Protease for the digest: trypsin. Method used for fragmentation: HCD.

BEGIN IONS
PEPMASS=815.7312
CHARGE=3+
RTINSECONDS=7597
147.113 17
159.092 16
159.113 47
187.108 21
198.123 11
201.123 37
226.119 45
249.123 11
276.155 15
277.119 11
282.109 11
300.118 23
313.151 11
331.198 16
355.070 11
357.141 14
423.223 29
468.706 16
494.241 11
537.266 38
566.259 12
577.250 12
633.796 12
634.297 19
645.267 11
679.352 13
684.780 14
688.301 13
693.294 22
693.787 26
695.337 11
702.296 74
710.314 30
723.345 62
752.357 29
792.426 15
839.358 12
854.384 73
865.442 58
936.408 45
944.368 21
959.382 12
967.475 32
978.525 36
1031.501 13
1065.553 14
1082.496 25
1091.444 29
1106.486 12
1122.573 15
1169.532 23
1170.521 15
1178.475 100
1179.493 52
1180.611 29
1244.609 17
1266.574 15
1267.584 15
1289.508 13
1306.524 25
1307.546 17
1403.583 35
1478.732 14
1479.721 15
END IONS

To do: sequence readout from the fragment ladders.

For precursor m/z 815.7312 and charge 3+: neutral mass 2444.172 Da.

y ladder, read from the C-terminal end, beginning with water plus a proton (19.018):
y1 147.113: +128.095 = K
y2 276.155: +129.042 = E
y3 423.223: +147.068 = F
y4 537.266: +114.043 = N
y5 723.345: +186.079 = W
y6 854.384: +131.039 = M
y7 967.475: +113.091 = L/I
y8 1082.496: +115.021 = D
y9 1169.532: +87.036 = S
y10 1266.574: +97.042 = P
MH+ - last y ion: 1178.61 = a gap, not read here

b series, read from the N-terminus, beginning at a proton (1.007):
b2 187.108: +186.101 = perhaps S + V (order unknown)
b ion 695.337: +508.229 = a gap, not read here
b ion 752.357: +57.020 = G
b ion 865.442: +113.085 = L/I
b ion 978.525: +113.083 = L/I
b ion 1065.553: +87.028 = S
b ion 1122.573: +57.020 = G

From b 1122.573, y 1266.574 and the neutral mass: 57.04 = G

Combined: [186.101 Da][508.229 Da]GLLSGGPSDLMWNFEK. These steps give only the mass of each gap. L is written for L/I.

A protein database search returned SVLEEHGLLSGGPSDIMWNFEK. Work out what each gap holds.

186.101 Da is SV, whose residues add up to 186.100.
508.229 Da is LEEH, whose residues add up to 508.228.
Whole peptide: calculated 2444.168 Da, measured 2444.172.

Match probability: 99%
Peak assignments: y1 at 147.113, imm W at 159.092, a2 at 159.113, b2 at 187.108, y2 at 276.155, internal PSD-H2O at 282.109, internal PSD at 300.118, internal GPSD at 357.141, y3 at 423.223, y4 at 537.266, y10(2+) at 633.796, y10(2+) 13C at 634.297, b6 at 695.337, y5 at 723.345, b7 at 752.357, y6 at 854.384, b8 at 865.442, y7 at 967.475, b9 at 978.525, b10 at 1065.553, y8 at 1082.496, b11 at 1122.573, y9 at 1169.532, y10 at 1266.574, y10 13C at 1267.584